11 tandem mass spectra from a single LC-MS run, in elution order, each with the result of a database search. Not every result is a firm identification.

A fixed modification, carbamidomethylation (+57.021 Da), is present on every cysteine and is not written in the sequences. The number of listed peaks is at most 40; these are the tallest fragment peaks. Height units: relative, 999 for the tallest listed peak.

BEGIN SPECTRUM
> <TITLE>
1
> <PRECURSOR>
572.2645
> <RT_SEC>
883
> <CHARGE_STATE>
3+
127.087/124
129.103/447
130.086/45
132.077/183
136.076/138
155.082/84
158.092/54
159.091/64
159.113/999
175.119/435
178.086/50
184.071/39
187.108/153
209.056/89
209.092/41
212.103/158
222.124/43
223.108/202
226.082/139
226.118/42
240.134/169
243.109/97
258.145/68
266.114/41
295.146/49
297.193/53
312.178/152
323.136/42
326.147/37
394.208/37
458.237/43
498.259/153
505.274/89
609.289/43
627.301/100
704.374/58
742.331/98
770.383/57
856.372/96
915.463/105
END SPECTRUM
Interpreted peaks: 175.119: y1; 312.178: y2; 498.259: y3; 627.301: y4; 742.331: y5; 856.372: y6; 187.108: b2; 158.092: y1-17; 609.289: y4-18; 159.113: a2; 240.134: internal EK-18; 258.145: internal EK; 159.091: imm W
Shortlist:
  SVEKEDK[Carbamyl]NDEWHR (low)
  SVEK[Carbamyl]EDKNDEWHR (very low)
  [Carbamyl]-SVEKEDKNDEWHR (very low)

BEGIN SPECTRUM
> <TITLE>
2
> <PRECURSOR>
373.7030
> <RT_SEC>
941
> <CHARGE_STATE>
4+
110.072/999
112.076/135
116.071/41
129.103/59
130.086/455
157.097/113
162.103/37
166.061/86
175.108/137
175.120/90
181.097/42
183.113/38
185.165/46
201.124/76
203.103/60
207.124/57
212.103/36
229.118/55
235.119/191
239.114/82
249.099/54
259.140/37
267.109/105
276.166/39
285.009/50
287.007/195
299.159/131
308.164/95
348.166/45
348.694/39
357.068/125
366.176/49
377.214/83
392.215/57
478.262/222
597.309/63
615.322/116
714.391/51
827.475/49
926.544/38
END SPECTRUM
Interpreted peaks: 175.120: y1; 276.166: y2; 377.214: y3; 478.262: y4; 615.322: y5; 308.164: y5^2+; 714.391: y6; 827.475: y7; 926.544: y8; 203.103: b2; 259.140: y2-17; 597.309: y5-18; 299.159: y5-18^2+; 348.694: y6-18^2+; 175.108: a2; 201.124: internal Q[Deamidated]V-28; 207.124: internal PH-28; 229.118: internal Q[Deamidated]V; 235.119: internal PH; 239.114: internal HT; 267.109: internal HQ[Deamidated]; 366.176: internal HQ[Deamidated]V; 110.072: imm H
Shortlist:
  TTPHQ[Deamidated]VLVHTTTR (high)

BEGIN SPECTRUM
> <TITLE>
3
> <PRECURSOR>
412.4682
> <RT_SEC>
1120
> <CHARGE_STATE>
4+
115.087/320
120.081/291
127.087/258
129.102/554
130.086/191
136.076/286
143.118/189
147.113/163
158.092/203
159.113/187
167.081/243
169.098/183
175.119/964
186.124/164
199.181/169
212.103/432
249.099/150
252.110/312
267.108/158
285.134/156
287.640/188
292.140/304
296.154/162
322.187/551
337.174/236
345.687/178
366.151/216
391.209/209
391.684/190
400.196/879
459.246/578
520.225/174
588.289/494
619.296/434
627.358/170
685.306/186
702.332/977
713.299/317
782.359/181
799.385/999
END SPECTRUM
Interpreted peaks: 175.119: y1; 322.187: y2; 459.246: y3; 588.289: y4; 702.332: y5; 799.385: y6; 400.196: y6^2+; 158.092: y1-17; 685.306: y5-17; 782.359: y6-17; 391.684: y6-17^2+; 127.087: b2-18^2+; 391.209: b3-17; 619.296: b5-17; 212.103: internal PN; 249.099: internal EH-18; 252.110: internal HN; 267.108: internal EH; 285.134: internal HF; 366.151: internal HNN; 120.081: imm F
Shortlist:
  VK[Carbamyl]HNNVIPNEHFR (moderate)
  [Carbamyl]-VKHNNVIPNEHFR (very low)

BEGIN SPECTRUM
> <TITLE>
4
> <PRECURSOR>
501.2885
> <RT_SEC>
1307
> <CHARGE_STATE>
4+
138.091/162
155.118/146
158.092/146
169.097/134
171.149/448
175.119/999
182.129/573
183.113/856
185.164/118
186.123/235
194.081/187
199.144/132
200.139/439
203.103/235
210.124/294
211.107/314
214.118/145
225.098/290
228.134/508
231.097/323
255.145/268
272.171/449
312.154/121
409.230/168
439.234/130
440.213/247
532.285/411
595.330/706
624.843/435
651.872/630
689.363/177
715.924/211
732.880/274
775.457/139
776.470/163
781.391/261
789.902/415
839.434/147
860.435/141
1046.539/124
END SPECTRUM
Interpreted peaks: 175.119: y1; 272.171: y2; 409.230: y3; 775.457: y7; 595.330: y11^2+; 651.872: y12^2+; 715.924: y13^2+; 228.134: b2; 158.092: y1-17; 255.145: y2-17; 210.124: b2-18; 211.107: b2-17; 312.154: b3-17; 440.213: b4-18; 200.139: a2; 203.103: internal TE-28; 231.097: internal TE
Shortlist:
  QVTELKLSGNRGPLVHPR via the M+1 peak (high)

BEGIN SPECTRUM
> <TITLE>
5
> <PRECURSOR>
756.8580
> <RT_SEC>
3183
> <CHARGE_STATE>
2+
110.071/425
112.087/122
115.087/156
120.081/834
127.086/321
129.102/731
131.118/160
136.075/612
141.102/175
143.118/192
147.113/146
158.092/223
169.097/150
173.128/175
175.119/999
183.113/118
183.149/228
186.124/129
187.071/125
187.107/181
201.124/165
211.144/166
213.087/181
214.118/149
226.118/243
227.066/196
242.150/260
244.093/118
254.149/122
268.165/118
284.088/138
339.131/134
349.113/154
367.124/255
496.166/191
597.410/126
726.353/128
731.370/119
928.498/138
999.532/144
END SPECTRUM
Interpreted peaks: 175.119: y1; 928.498: y7; 999.532: y8; 227.066: b2; 284.088: b3; 158.092: y1-17; 367.124: b4-18; 496.166: b5-18; 110.071: imm H; 112.087: imm R-17; 120.081: imm F
Shortlist:
  EN[Ammonia-loss]GTEAFENLIHR (very low)

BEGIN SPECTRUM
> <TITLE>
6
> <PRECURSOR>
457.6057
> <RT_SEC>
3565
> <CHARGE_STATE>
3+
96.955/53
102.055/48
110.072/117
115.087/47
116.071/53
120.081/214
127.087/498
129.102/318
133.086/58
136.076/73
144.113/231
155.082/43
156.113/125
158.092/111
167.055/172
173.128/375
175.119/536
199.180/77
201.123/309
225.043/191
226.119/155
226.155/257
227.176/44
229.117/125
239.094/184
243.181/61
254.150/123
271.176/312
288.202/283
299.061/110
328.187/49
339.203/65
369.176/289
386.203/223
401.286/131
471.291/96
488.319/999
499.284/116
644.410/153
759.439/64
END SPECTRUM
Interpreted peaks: 175.119: y1; 288.202: y2; 401.286: y3; 488.319: y4; 644.410: y6; 759.439: y7; 271.176: b2; 386.203: b3; 499.284: b4; 158.092: y1-17; 471.291: y4-17; 254.150: b2-17; 127.087: b2-18^2+; 369.176: b3-17; 144.113: a1; 243.181: a2; 173.128: internal SI-28; 199.180: internal LL-28; 201.123: internal SI; 227.176: internal LL; 229.117: internal DL; 328.187: internal VDL
Shortlist:
  K[Carbamyl]VDLLDGVSIIR (low)
  [Carbamyl]-KVDLLDGVSIIR (very low)

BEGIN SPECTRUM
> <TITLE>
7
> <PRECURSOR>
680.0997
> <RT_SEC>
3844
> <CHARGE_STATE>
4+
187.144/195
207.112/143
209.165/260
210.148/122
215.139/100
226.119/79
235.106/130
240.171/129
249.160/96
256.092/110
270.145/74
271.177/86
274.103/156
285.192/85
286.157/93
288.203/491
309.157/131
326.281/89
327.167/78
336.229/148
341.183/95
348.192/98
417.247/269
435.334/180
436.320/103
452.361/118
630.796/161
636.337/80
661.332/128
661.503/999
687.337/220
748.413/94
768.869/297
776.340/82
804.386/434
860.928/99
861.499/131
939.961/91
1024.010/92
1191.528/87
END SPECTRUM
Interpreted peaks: 288.203: y2; 417.247: y3; 776.340: y6; 630.796: y10^2+; 687.337: y11^2+; 768.869: y12^2+; 804.386: y13^2+; 860.928: y14^2+; 939.961: y16^2+; 1024.010: y18^2+; 274.103: b3; 271.177: y2-17; 256.092: b3-18; 226.119: internal PAG; 327.167: internal PAGT; 348.192: internal IAY
Shortlist:
  GDTIK[Carbamyl]LPAGTIAYLVNRDDEDELR (low)

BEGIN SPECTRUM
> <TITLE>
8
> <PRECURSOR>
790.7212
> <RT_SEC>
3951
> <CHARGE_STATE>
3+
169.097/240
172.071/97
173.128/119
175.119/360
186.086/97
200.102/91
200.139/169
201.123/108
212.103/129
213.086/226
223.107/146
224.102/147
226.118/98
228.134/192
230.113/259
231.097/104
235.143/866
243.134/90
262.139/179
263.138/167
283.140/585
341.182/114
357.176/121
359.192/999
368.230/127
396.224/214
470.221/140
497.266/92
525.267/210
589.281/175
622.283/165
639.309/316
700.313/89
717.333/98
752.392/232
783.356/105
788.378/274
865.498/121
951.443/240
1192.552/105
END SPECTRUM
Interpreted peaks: 262.139: y2; 359.192: y3; 589.281: y5; 717.333: y6; 788.378: y7; 951.443: y8; 263.138: b2; 341.182: y3-18; 470.221: y4-18; 700.313: y6-17; 1192.552: y10-17; 235.143: a2; 169.097: internal PA; 186.086: internal AN; 200.102: internal AQ; 200.139: internal NL-28; 212.103: internal QT-18; 213.086: internal PD; 228.134: internal NL; 230.113: internal QT; 231.097: internal TE; 243.134: internal LE; 283.140: internal PAN; 357.176: internal NLE; 396.224: internal PANL; 525.267: internal PANLE; 639.309: internal PANLEN
Shortlist:
  YVPANLENIFSK[Carbamyl]YAQTEPDK (very low)

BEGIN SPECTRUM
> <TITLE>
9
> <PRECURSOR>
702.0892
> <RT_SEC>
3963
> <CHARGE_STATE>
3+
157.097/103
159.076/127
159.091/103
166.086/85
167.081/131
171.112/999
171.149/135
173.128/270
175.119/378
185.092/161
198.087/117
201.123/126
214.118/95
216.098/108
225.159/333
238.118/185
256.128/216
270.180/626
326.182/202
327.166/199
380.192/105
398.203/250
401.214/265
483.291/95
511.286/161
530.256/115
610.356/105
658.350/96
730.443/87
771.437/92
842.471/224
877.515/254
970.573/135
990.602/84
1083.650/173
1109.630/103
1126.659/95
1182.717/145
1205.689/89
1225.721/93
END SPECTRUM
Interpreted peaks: 175.119: y1; 401.214: y3; 530.256: y4; 658.350: y5; 771.437: y6; 842.471: y7; 1126.659: y9; 1225.721: y10; 171.112: b2; 270.180: b3; 1109.630: y9-17; 157.097: internal PS-28; 159.076: internal SA; 167.081: internal PS-18; 185.092: internal PS; 214.118: internal AAA; 238.118: internal PSA-18; 256.128: internal PSA; 327.166: internal PSAA; 398.203: internal PSAAA; 511.286: internal PSAAAL
Shortlist:
  VAVVPSAAALVIK[Carbamyl]ALKEPER (very low)

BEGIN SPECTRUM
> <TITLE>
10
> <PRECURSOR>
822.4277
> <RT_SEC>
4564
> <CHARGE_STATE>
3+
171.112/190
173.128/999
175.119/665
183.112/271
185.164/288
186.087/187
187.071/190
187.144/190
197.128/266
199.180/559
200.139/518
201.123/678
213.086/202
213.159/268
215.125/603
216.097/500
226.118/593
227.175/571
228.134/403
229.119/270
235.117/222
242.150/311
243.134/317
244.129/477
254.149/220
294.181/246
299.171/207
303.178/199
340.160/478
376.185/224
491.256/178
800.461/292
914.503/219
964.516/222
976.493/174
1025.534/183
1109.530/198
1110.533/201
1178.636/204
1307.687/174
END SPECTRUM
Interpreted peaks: 175.119: y1; 491.256: y5; 800.461: y8; 914.503: y9; 1025.534: y19^2+; 201.123: b2; 1109.530: b10; 183.112: b2-18; 173.128: a2; 1110.533: b10 M+1
Shortlist:
  SLSQVLNMVDLLTDNPVLSAASR, carrying a sodium ion in place of a proton (+21.982 Da) at an undetermined site (low)

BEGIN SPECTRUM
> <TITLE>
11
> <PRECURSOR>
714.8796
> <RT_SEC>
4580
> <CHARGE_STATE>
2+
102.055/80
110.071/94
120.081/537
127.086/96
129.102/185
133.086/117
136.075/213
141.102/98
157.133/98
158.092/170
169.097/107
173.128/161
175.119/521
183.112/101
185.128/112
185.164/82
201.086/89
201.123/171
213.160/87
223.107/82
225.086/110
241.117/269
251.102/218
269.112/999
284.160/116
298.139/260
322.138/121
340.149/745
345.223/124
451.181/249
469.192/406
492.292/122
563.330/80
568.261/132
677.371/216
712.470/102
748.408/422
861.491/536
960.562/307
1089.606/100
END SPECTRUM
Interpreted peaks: none made
Shortlist: no reliable match

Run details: enzyme=trypsin. MS2 fragmentation method: HCD.